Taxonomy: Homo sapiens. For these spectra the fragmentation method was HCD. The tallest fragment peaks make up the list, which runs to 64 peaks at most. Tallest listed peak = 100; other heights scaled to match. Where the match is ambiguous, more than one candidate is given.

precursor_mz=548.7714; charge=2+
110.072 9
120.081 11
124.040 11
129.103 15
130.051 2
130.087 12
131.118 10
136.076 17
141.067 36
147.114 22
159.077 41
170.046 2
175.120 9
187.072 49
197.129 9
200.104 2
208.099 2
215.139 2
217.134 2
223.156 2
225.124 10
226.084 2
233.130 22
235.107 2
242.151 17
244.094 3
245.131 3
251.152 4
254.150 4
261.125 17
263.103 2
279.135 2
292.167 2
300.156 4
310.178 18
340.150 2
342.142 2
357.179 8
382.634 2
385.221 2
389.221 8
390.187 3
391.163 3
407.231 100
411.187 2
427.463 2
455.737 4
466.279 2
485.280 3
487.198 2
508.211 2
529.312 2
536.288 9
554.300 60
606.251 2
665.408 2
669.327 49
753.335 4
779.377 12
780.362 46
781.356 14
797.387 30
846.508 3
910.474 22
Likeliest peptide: GELQDFPYK (prob. 0.99)
Modifications: none
Chemical formula: C51H73N11O16
From protein: Protein-arginine deiminase type-3 (PADI3, Q9ULW8)
Measured neutral mass: 1095.528 Da
Order not fixed by the main ion series: G1-E2
Peak labels:
120.081 immonium F
129.103 y1-H2O
130.087 y1-NH3
136.076 immonium Y
147.114 y1
159.077 a2
187.072 b2
217.134 int(FP-CO)
233.130 int(PY-CO)
235.107 int(DF-CO)
242.151 int(LQ)
244.094 int(QD)
245.131 int(FP)
261.125 int(PY)
263.103 int(DF)
292.167 y2-H2O
300.156 b3
310.178 y2
357.179 int(LQD)
389.221 y3-H2O
390.187 y6-H2O^2
391.163 int(QDF)
407.231 y3
411.187 b4-NH3
455.737 y7^2
536.288 y4-H2O
554.300 y4
669.327 y5
779.377 y6-H2O
780.362 y6-NH3
797.387 y6
910.474 y7